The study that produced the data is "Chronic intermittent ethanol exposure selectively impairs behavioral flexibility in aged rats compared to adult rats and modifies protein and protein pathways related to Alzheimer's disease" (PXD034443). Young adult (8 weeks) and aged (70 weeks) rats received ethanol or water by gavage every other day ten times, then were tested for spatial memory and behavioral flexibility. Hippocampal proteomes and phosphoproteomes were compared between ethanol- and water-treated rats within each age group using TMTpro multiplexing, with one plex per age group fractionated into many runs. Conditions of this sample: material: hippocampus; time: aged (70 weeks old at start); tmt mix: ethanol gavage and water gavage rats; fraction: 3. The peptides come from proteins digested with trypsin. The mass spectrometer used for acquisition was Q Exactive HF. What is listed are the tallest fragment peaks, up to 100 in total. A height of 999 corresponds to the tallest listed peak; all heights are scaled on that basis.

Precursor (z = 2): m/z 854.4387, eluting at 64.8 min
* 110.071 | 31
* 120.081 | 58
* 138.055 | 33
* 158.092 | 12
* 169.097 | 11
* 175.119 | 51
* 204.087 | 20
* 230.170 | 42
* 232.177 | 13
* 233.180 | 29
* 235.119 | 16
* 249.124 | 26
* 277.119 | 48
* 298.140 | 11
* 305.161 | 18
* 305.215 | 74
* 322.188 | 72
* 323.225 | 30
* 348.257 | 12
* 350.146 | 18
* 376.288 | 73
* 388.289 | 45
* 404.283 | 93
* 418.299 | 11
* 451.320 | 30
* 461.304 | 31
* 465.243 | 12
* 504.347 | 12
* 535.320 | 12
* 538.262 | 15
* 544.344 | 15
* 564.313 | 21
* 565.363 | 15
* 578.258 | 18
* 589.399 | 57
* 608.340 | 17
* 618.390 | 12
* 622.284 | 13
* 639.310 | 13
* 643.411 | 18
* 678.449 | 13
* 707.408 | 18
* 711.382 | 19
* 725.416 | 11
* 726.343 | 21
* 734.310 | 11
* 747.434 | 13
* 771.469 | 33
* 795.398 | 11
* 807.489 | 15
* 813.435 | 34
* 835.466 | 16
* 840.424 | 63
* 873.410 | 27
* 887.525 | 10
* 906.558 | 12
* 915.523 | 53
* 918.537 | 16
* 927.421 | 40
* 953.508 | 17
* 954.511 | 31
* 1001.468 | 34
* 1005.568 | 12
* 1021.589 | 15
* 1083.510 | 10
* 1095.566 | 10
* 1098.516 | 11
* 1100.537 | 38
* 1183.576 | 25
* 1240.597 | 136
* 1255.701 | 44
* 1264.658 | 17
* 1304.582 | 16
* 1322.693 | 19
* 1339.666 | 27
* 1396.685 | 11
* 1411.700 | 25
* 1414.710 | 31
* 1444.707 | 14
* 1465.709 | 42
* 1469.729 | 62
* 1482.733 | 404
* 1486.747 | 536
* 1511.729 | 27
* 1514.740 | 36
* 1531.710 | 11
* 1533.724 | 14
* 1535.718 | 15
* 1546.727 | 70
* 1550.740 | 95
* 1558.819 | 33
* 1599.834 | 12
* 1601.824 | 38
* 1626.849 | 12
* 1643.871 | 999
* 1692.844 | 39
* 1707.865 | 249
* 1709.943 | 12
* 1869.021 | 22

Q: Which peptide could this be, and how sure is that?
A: {"(+304.21)-VGM(+15.99)VQFSTSEFR": 0.99}

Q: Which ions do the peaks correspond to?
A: 1707.865 = prec; 1240.597 = y11-CH4SO; 404.283 = b1; 305.215 = intact tag; 376.288 = a1; 322.188 = y2; 120.081 = imm. F; 175.119 = y1; 1100.537 = y9; 1001.468 = y8; 771.469 = b5-CH4SO; 461.304 = b2; 873.410 = y7; 1183.576 = y10-CH4SO; 726.343 = y6; 1322.693 = b10-CH4SO; 643.411 = b4-CH4SO; 305.161 = y2-NH3; 707.408 = b4; 608.340 = b3; 1304.582 = y11; 918.537 = b6-CH4SO; 835.466 = b5; 544.344 = b3-CH4SO; 538.262 = y4; 622.284 = y5-NH3; 639.310 = y5; 1005.568 = b7-CH4SO; 158.092 = y1-NH3; 1083.510 = y9-NH3

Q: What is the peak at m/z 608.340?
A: You are looking at b3 at m/z 608.340, which corresponds to the first 3 residues (VGM), charge 1+.

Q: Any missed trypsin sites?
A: Zero.

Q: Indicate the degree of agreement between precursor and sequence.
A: A theoretical m/z of 854.4384 puts the error at +0.4 ppm.